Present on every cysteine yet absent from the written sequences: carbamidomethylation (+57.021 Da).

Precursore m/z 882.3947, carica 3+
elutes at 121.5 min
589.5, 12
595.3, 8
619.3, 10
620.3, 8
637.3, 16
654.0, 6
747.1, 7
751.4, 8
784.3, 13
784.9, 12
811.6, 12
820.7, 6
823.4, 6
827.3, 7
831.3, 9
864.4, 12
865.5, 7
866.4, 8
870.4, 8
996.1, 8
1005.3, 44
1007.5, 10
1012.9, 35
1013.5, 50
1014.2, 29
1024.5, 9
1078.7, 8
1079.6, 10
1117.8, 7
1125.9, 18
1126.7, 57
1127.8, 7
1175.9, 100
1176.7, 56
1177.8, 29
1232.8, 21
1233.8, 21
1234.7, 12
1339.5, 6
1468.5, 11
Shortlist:
* VKGFYPSDIAVEWESN(+0.98)GQPEN(+0.98)NY	toss-up, 55%
* VKGFYPSDIAVEWESN(+0.98)GQPENN(+0.98)Y	long shot, 30%
Observed mass: 2644.162 Da
Peak identities for the leading candidate: 637.3 [y5] | 1024.5 [y9] | 1339.5 [y11] | 1468.5 [y12] | 595.3 [b5] | 1007.5 [b9] | 1078.7 [b10] | 589.5 [b11++] | 654.0 [b12++] | 747.1 [b13++] | 811.6 [b14++] | 1005.3 [b18++] | 1175.9 [b21++] | 1232.8 [b22++] | 619.3 [y5-H2O] | 996.1 [b18-H2O++] | 751.4 [a7] | 866.4 [a8]

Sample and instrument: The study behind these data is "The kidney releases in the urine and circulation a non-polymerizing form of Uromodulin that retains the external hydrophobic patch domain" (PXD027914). Source species: Homo sapiens. Conditions of this sample: method: Orbitrap Fusion Lumos, chymotrypsin digest, CID. Proteins were cut into peptides with chymotrypsin. How were the ions fragmented? By CID. Fragment m/z values are accurate only to about 0.5.